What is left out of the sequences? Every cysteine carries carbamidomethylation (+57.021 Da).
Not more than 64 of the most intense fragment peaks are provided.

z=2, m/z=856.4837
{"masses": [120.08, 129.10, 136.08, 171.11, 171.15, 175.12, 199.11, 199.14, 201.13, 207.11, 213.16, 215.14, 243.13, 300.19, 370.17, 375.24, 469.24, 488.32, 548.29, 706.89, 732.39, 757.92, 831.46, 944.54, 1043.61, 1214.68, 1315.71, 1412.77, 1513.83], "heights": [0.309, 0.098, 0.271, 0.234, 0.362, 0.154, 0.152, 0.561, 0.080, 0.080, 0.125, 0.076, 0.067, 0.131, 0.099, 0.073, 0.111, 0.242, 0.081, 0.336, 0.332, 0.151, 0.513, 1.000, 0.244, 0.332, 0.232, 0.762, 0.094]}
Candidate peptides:
  VVTPTGNVLVEDLSLR - very high, 99%
Modifications: none; Matched intensity: 83%; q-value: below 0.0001; Protein: ABC transporter D family member 1 (ABCD1, A0A3Q7G522); Position in protein: 453-468; Organism: Solanum lycopersicum; Observed mass: 1710.953 Da; Order taken from the database: G6-N7, E11-D12, S14-L15
What each peak is: 944.54 is y8, 1412.77 is y13, 199.14 is b2, 831.46 is y7, 171.15 is a2, 706.89 is y13^2, 1214.68 is y11, 732.39 is y6, 1043.61 is y9, 488.32 is y4, 171.11 is internal TP-28, 1315.71 is y12, 175.12 is y1, 199.11 is internal TP, 300.19 is b3, 213.16 is internal VL, 469.24 is internal PTGNV, 370.17 is internal PTGN, 1513.83 is y14, 375.24 is y3

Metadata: Sampled organism(s): Solanum lycopersicum. Stamens ground, lysed in SDT buffer, FASP tryptic digestion, nano-UPLC coupled to Q Exactive Plus orbitrap mass spectrometer. Recorded for this sample: strain: Micro-Tom; material: stamens from 10 mm floral buds. The peptides come from proteins digested with trypsin.